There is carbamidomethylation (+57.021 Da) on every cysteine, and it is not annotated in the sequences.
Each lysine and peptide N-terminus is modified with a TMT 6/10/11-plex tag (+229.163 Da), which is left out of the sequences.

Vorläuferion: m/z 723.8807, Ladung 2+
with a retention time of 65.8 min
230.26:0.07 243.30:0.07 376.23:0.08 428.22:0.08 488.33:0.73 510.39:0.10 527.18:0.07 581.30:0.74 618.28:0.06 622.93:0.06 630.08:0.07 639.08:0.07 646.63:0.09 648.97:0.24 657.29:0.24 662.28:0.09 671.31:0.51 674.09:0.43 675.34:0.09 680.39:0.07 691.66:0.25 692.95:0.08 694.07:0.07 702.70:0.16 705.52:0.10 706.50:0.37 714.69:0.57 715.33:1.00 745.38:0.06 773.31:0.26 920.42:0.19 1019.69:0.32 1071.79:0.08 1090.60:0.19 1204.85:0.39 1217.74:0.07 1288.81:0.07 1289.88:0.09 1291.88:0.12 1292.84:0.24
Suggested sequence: TAGNTVFVANHS - very strong
Modified residues: only the fixed ones
Calculated mass: 1445.7466 Da
Mass error: +0.2 ppm
Matched intensity: 38%
Bond coverage: 6 of 11
From protein: Glycerol-3-phosphate acyltransferase 9 (PAPYR_8610, A0ABQ8UEY5)
Location: 172-183
Protein's organism: Paratrimastix pyriformis
Observed mass: 1445.747 Da
Termini: one end was not made by the enzyme
Order not shown by the fragments: T1-V6
Assigned peaks: 428.22 y4, 527.18 y5, 674.09 y6, 920.42 b7, 1019.69 b8, 1090.60 b9, 1204.85 b10, 671.31 b11^2+, 657.29 b5-NH3, 745.38 a6, 773.31 y7 or b6, 714.69 p-H2O^2+

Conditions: The sample material stems from Paratrimastix pyriformis. Sample details: material: cells; tmt channels: differential centrifugation subcellular fractions (LOPIT). The sample was digested using trypsin. Fragment spectra were generated by CID and measured on Orbitrap Fusion. Fragments were measured at unit resolution, so match them within 0.5 m/z.